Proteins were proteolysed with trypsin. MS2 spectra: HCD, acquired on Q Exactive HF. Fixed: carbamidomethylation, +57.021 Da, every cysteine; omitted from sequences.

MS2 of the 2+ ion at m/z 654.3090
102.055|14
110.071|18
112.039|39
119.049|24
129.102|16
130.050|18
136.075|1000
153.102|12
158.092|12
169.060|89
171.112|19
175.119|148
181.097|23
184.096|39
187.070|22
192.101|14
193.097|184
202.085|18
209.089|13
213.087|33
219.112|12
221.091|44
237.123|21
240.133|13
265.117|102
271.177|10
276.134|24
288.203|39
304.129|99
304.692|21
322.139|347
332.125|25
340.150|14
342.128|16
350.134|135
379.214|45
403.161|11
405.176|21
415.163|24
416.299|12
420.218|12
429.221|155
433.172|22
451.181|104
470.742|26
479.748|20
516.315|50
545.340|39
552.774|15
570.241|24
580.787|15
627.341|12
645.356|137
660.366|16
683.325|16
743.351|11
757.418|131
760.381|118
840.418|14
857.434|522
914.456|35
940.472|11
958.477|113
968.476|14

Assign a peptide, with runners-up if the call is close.
(+42.01)-SGYTPDEK(+100.02)LR
Conf.: high, 99%

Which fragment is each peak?
175.12 [y1], 288.20 [y2], 516.32 [y3], 645.36 [y4], 760.38 [y5], 857.43 [y6], 429.22 [y6++], 958.48 [y7], 479.75 [y7++], 130.05 [b1], 187.07 [b2], 350.13 [b3], 451.18 [b4], 158.09 [y1-NH3], 271.18 [y2-NH3], 627.34 [y4-H2O], 743.35 [y5-NH3], 420.22 [y6-H2O++], 940.47 [y7-H2O], 470.74 [y7-H2O++], 580.79 [y9-H2O++], 169.06 [b2-H2O], 332.13 [b3-H2O], 433.17 [b4-H2O], 102.06 [a1], 322.14 [a3], 193.10 [int(GY-CO)], 213.09 [int(PD)], 221.09 [int(GY)], 237.12 [int(YT-CO)], 265.12 [int(YT)], 342.13 [int(PDE)], 570.24 [int(PDEK(+100.02))], 683.33 [int(PDEK(+100.02)L)], 136.08 [immonium Y]

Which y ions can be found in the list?
y1, y2, y3, y4, y5, y6 and y7.

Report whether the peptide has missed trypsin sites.
No missed cleavages.

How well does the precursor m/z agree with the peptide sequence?
The mass error is -0.5 ppm, as the calculated m/z is 654.3093.